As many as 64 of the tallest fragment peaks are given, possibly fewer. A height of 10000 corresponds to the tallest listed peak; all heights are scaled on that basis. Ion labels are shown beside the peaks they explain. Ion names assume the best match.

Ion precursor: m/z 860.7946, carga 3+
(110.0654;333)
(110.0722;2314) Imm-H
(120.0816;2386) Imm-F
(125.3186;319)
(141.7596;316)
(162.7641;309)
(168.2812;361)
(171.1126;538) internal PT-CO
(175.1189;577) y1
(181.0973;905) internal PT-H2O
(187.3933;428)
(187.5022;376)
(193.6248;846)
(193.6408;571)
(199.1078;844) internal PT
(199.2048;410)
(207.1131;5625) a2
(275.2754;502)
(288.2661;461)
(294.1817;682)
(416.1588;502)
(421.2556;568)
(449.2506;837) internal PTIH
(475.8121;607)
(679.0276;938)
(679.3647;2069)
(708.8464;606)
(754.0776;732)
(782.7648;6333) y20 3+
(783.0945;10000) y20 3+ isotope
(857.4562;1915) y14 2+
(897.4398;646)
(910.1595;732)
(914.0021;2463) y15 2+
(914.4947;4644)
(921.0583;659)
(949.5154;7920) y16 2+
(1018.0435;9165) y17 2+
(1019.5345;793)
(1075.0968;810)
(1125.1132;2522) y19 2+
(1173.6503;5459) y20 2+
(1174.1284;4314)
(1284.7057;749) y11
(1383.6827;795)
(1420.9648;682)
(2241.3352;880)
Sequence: SFPTIHAIWSRPESTQVQNILR 0.90
PTMs: none; Calculated monoisotopic mass: 2579.3609 Da; Explained intensity: 69%; Bonds covered: 8 of 21; Precursor neutral mass: 2579.362 Da; Residues whose order the peaks leave open: S1-F2, T4-I5, W9-R11, P12-L21

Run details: The sample was obtained from Homo sapiens. The experiment used HCD for fragmentation.